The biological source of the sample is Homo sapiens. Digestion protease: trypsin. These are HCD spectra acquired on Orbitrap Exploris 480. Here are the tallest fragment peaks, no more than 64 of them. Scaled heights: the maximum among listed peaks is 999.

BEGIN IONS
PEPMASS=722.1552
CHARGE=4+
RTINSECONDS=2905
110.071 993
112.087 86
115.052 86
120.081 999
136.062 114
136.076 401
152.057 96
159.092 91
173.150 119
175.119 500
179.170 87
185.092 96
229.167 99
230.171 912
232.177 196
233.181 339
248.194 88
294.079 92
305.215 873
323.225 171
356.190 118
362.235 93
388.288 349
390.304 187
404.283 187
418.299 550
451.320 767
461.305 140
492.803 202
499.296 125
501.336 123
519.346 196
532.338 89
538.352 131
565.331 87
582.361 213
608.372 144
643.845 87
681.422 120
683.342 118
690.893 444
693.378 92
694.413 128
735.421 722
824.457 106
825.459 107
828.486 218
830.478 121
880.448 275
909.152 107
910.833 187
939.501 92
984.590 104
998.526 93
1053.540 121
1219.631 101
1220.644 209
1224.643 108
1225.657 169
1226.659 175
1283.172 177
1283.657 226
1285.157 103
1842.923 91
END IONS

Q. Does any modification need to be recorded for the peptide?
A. Yes, the peptide carries a TMTpro tag on the N-terminus, a TMTpro tag on K10 and a TMTpro tag on K17.

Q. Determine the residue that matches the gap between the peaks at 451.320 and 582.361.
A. A difference of 131.041 is observed; it matches methionine (M), residue mass 131.040.

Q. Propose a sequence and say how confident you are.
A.
- (tmtpro)-LTTDFGNAEK(tmtpro)TDRFVMK(tmtpro) 0.99

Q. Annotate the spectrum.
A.
mz,ion
120.081,imm F
305.215,intact tag
451.320,y1
735.421,b4
418.299,b1
582.361,y2
492.803,y5++
519.346,b2
390.304,a1
1225.657,y16-H2O++
501.336,b2-H2O
681.422,y3
984.590,y5
565.331,y2-NH3
112.087,imm R-NH3

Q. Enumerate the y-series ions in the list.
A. y1, y2, y3 and y5.

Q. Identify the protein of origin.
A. Transferrin receptor protein 1 (TFRC, P02786), residues 656 to 672.